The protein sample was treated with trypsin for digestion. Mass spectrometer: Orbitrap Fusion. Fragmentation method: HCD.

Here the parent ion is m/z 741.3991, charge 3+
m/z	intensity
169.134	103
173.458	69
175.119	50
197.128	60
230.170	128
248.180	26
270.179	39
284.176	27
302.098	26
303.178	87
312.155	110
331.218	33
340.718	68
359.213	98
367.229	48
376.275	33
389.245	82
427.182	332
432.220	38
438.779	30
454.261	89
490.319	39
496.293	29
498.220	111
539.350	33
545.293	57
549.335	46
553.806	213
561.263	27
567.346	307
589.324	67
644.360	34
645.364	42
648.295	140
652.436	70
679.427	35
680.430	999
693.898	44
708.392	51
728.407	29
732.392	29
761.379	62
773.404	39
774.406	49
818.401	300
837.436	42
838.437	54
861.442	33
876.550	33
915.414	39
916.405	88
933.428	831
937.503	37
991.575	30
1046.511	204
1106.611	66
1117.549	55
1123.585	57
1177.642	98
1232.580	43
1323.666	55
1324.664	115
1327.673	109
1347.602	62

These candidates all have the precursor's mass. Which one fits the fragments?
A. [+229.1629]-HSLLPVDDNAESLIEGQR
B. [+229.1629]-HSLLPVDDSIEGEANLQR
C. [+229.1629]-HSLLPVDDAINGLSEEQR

C fits best.

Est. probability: 90%
Fragment matches:
169.134 → internal-PV-CO
175.119 → y1
197.128 → internal-PV
230.170 → intact tag
284.176 → b3²⁺
302.098 → internal-DDA
303.178 → y2
312.155 → internal-PVD
340.718 → b4²⁺
367.229 → b1
389.245 → b5²⁺
427.182 → internal-PVDD
432.220 → y3
438.779 → b6²⁺
454.261 → b2
496.293 → b7²⁺
498.220 → internal-PVDDA
539.350 → a3
549.335 → b3-H2O
553.806 → b8²⁺
561.263 → y4
567.346 → b3
589.324 → b9²⁺
648.295 → y5
652.436 → a4
680.430 → b4
761.379 → y6
818.401 → y7
876.550 → b6
915.414 → y8-NH3
991.575 → b7
1106.611 → b8
1177.642 → b9